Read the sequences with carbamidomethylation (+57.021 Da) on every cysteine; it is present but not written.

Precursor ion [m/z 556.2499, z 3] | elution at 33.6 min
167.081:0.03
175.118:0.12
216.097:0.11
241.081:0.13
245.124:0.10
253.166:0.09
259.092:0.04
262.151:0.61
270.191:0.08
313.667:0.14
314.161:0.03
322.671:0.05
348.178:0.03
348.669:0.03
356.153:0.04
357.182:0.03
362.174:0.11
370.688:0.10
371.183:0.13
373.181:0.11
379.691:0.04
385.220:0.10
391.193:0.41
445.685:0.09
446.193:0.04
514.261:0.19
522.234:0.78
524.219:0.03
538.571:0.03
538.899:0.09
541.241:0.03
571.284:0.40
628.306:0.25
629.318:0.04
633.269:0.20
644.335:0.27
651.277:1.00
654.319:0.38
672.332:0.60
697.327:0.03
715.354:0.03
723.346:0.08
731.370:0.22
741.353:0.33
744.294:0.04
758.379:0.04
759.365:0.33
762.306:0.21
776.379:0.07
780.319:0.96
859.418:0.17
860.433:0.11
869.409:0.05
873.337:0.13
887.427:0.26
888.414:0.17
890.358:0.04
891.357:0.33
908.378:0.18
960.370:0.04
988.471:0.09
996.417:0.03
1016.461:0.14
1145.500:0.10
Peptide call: LRDEGTSQEEMESR - confident, 99%
Modifications: none
Calculated monoisotopic mass: 1665.7264 Da
Error: +0.9 ppm
Matched intensity: 81%
Bonds covered: 12 of 13
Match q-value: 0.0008
Protein: Sestrin-2 (SESN2, P58004)
Location: 273-286
Organism: Homo sapiens
Neutral mass: 1665.728 Da
Termini: one end was not made by the enzyme
Order taken from the database: L1-R2
Identified fragments:
* 175.118 = y1
* 262.151 = y2
* 391.193 = y3
* 522.234 = y4
* 651.277 = y5
* 780.319 = y6
* 908.378 = y7
* 270.191 = b2
* 385.220 = b3
* 514.261 = b4
* 571.284 = b5
* 672.332 = b6
* 759.365 = b7
* 887.427 = b8
* 1016.461 = b9
* 1145.500 = b10
* 245.124 = y2-NH3
* 373.181 = y3-H2O
* 633.269 = y5-H2O
* 762.306 = y6-H2O
* 890.358 = y7-H2O
* 891.357 = y7-NH3
* 445.685 = y7-H2O++
* 253.166 = b2-NH3
* 654.319 = b6-H2O
* 741.353 = b7-H2O
* 371.183 = b7-H2O++
* 869.409 = b8-H2O
* 644.335 = a6
* 731.370 = a7
* 988.471 = a9
* 216.097 = int SQ
* 241.081 = int EE-H2O
* 259.092 = int EE

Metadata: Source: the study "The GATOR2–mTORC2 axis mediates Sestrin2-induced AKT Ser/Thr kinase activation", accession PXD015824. Species: Homo sapiens. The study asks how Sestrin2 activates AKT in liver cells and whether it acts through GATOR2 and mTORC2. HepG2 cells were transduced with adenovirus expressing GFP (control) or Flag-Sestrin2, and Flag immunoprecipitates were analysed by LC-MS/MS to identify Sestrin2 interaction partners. Sample details: strain: HepG2; material: cell lysate; extract: anti-Flag pull-down; time: 24 h after adenovirus. The digest was prepared with trypsin. These are HCD spectra acquired on Orbitrap Fusion.